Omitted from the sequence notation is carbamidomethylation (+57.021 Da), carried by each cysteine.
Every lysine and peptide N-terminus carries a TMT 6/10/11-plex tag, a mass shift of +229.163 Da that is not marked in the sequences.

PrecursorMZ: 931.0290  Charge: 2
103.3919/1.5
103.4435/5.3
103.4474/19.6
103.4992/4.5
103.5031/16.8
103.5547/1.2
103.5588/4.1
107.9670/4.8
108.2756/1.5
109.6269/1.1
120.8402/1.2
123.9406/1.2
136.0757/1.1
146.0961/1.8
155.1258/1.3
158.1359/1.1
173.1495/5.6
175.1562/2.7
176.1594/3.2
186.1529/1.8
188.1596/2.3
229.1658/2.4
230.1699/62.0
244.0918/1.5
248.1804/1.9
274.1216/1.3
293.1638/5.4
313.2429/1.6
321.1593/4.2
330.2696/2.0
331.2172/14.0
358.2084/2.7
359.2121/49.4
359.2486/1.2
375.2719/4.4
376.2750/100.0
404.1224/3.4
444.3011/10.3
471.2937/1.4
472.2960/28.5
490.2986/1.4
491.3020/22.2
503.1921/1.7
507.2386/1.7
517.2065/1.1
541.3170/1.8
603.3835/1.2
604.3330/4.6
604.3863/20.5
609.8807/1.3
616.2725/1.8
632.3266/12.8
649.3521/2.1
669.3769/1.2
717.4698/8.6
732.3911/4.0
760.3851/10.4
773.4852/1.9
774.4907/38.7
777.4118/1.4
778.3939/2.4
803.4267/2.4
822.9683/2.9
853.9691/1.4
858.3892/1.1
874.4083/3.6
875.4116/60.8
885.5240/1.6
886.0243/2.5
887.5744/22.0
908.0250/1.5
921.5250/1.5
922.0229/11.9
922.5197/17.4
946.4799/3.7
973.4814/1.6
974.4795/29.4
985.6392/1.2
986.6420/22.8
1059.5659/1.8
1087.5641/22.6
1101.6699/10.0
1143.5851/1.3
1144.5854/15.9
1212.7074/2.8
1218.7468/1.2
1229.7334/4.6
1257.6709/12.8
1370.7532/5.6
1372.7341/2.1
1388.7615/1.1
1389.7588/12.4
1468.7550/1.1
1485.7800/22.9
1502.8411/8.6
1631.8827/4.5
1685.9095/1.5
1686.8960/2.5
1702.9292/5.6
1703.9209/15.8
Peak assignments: y1 = 376.2750, y2 = 491.3020, y3 = 604.3863, y4 = 717.4698, y5 = 774.4907, y6 = 887.5744, y7 = 986.6420, y8 = 1101.6699, y9 = 1229.7334, y10 = 1389.7588, y11 = 1502.8411, b1 = 359.2121, b2 = 472.2960, b3 = 632.3266, b4 = 760.3851, b5 = 875.4116, b6 = 974.4795, b7 = 1087.5641, b8 = 1144.5854, b9 = 1257.6709, b10 = 1370.7532, b11 = 1485.7800, y1-NH3 = 359.2486, y9-NH3 = 1212.7074, y10-NH3 = 1372.7341, b5-NH3 = 858.3892, b11-NH3 = 1468.7550, a1 = 331.2172, a2 = 444.3011, a3 = 604.3330, a4 = 732.3911, a6 = 946.4799, a7 = 1059.5659, precursor-H2O^2 = 922.0229, precursor-NH3^2 = 922.5197, internal-QD = 244.0918, internal-IC = 274.1216, internal-CQD = 404.1224, internal-CQDV = 503.1921, internal-ICQD = 517.2065, whole tag = 230.1699
Sequences that fit:
1) EICQDVLGLLDK	99%
Mods: only the fixed ones
Calculated monoisotopic mass: 1860.0432 Da
Bond coverage: 11 of 11
Precursor neutral mass: 1860.043 Da

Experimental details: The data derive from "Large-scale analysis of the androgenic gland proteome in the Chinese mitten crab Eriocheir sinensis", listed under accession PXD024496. Derived from Eriocheir sinensis. Sample conditions: material: androgenic gland. Digestion protease: trypsin. Precursors were fragmented using HCD; instrument: Q Exactive HF.